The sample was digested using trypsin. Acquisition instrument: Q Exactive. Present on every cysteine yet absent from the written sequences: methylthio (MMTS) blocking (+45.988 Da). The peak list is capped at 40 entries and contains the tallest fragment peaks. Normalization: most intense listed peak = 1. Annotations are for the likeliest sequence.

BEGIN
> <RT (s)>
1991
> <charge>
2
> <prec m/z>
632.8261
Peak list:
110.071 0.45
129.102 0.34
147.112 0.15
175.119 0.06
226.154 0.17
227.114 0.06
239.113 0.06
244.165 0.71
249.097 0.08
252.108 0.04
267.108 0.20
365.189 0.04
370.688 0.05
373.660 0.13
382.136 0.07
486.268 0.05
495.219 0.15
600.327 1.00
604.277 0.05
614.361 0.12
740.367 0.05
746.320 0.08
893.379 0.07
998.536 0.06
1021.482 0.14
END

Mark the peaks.
y1 = 147.112, y2 = 244.165, y8 = 998.536, b2 = 267.108, b3 = 382.136, b4 = 495.219, b6 = 746.320, b6^2 = 373.660, b7 = 893.379, b8 = 1021.482, y1-H2O = 129.102, y2-H2O = 226.154, b2-H2O = 249.097, a2 = 239.113, HN internal = 252.108, IHN internal = 365.189, Imm-H = 110.071

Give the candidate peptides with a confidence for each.
1) HEDIHNFKPK [secure]

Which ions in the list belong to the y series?
y1, y2 and y8.